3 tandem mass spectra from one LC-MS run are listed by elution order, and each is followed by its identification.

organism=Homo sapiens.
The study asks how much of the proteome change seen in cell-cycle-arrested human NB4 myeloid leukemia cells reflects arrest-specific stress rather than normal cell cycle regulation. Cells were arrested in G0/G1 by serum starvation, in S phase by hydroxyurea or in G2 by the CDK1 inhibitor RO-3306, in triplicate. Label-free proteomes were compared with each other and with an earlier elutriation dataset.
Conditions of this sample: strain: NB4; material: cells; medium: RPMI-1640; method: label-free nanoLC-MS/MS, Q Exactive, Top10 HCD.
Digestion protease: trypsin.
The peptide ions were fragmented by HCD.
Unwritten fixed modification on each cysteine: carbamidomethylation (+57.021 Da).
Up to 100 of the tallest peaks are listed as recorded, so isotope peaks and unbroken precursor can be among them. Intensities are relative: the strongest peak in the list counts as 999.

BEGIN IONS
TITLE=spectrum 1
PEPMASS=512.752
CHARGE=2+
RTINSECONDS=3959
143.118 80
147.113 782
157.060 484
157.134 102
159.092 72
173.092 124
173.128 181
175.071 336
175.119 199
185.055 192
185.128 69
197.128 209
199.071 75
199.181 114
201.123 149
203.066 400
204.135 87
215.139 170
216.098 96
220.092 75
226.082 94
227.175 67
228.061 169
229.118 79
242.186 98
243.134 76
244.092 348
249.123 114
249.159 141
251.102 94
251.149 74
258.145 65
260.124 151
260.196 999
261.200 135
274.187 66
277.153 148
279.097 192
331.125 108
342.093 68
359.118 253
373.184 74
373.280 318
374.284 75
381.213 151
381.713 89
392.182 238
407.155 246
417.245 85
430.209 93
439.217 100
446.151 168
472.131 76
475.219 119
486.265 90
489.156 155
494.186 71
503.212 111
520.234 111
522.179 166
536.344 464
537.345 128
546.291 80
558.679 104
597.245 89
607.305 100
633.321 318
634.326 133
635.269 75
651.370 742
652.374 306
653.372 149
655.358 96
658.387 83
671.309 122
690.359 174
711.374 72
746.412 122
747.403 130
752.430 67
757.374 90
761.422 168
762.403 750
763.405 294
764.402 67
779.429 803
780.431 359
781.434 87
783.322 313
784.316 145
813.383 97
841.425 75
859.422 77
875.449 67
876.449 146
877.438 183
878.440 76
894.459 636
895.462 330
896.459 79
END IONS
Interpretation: (carb)-SDQDYILK
Match confidence: 0.99
Next best: n/a
Mods: carbamylation on the N-terminus | Formula: C44H69N11O17 | Measured neutral mass: 1023.489 Da
Ions assigned: {"147.113": "y1", "260.196": "y2", "373.280": "y3", "536.344": "y4", "651.370": "y5", "779.429": "y6", "894.459": "y7", "489.156": "b4", "242.186": "y2-H2O", "761.422": "y6-H2O", "762.403": "y6-NH3", "381.213": "y6-H2O^2+", "876.449": "y7-H2O", "439.217": "y7-NH3^2+", "228.061": "b2-H2O", "472.131": "b4-NH3", "359.118": "int DQD", "392.182": "int DYI", "407.155": "int QDY", "522.179": "int DQDY", "261.200": "y2 iso1", "374.284": "y3 iso1", "381.713": "y6-H2O^2+ iso1", "537.345": "y4 iso1", "652.374": "y5 iso1", "653.372": "y5 iso2", "763.405": "y6-NH3 iso1", "764.402": "y6-NH3 iso2", "780.431": "y6 iso1", "781.434": "y6 iso2", "895.462": "y7 iso1", "896.459": "y7 iso2"}

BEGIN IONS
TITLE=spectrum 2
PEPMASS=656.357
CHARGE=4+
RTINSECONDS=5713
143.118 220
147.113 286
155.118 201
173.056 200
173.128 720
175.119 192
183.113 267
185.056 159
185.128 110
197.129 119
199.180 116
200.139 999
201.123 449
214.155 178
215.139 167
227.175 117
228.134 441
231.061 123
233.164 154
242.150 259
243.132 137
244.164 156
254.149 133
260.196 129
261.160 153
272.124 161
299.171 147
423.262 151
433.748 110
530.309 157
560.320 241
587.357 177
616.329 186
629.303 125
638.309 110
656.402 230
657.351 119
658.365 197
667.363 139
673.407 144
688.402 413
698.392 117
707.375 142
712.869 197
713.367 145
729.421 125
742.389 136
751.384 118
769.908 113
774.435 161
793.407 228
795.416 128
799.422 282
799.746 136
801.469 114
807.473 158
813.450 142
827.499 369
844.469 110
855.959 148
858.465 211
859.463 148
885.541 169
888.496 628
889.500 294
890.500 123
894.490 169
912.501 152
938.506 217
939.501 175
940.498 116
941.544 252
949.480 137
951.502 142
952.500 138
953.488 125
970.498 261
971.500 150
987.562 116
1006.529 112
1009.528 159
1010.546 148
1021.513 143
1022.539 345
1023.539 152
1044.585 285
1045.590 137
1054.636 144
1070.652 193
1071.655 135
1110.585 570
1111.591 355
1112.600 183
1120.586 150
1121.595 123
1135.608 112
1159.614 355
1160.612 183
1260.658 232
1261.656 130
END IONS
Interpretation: NLASLLLHCVQLTDGVSQIHYIK
Match confidence: 0.99
Next best: n/a
Mods: only the fixed ones | Formula: C117H192N32O34S | Measured neutral mass: 2621.399 Da
Ions assigned: {"147.113": "y1", "260.196": "y2", "423.262": "y3", "560.320": "y4", "673.407": "y5", "801.469": "y6", "888.496": "y7", "987.562": "y8", "1044.585": "y9", "1159.614": "y10", "1260.658": "y11", "949.480": "y16^2+", "228.134": "b2", "299.171": "b3", "1022.539": "b9", "742.389": "y13-H2O^2+", "1110.585": "y19-NH3^2+", "616.329": "b11-H2O^2+", "200.139": "a2", "272.124": "int DGV", "889.500": "y7 iso1", "890.500": "y7 iso2", "1023.539": "b9 iso1", "1045.590": "y9 iso1", "1160.612": "y10 iso1", "1261.656": "y11 iso1"}

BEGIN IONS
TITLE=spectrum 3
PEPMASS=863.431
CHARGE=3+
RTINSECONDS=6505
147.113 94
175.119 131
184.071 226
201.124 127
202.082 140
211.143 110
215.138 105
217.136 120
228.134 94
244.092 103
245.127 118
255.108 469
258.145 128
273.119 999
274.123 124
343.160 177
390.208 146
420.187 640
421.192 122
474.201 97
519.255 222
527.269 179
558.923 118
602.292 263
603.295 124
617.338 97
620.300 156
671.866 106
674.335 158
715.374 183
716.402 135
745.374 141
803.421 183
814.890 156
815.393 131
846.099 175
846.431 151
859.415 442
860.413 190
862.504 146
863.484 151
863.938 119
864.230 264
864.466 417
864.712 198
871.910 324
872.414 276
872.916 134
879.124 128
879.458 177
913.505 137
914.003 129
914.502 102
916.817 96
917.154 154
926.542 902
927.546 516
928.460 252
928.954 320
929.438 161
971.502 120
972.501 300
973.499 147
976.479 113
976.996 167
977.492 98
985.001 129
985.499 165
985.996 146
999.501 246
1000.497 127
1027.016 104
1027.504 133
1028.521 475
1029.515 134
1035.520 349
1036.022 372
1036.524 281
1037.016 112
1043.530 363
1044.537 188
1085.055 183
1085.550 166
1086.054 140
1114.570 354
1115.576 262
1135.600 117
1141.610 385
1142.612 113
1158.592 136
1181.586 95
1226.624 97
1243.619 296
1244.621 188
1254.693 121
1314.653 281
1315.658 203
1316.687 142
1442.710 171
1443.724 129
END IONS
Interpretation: (carb)-GTAFVTLLNGEQAEAAINAFHQSR
Match confidence: 0.99
Next best: n/a
Mods: carbamylation on the N-terminus | Formula: C112H174N34O37 | Measured neutral mass: 2587.271 Da
Ions assigned: {"175.119": "y1", "390.208": "y3", "527.269": "y4", "674.335": "y5", "745.374": "y6", "859.415": "y7", "972.501": "y8", "1043.530": "y9", "1114.570": "y10", "1243.619": "y11", "1314.653": "y12", "1442.710": "y13", "814.890": "y15^2+", "871.910": "y16^2+", "928.460": "y17^2+", "985.001": "y18^2+", "1035.520": "y19^2+", "1085.055": "y20^2+", "1158.592": "y21^2+", "202.082": "b2", "273.119": "b3", "420.187": "b4", "519.255": "b5", "620.300": "b6", "976.479": "y18-NH3^2+", "1027.016": "y19-NH3^2+", "184.071": "b2-H2O", "255.108": "b3-H2O", "602.292": "b6-H2O", "715.374": "b7-H2O", "245.127": "a3", "201.124": "int VT", "215.138": "int TL", "228.134": "int LN", "343.160": "int AEAA", "274.123": "b3 iso1", "421.192": "b4 iso1", "603.295": "b6-H2O iso1", "815.393": "y15^2+ iso1", "860.413": "y7 iso1", "872.414": "y16^2+ iso1", "872.916": "y16^2+ iso2", "928.954": "y17^2+ iso1", "973.499": "y8 iso1", "985.499": "y18^2+ iso1", "985.996": "y18^2+ iso2", "1036.022": "y19^2+ iso1", "1036.524": "y19^2+ iso2", "1044.537": "y9 iso1", "1085.550": "y20^2+ iso1", "1086.054": "y20^2+ iso2", "1115.576": "y10 iso1", "1244.621": "y11 iso1", "1315.658": "y12 iso1", "1443.724": "y13 iso1"}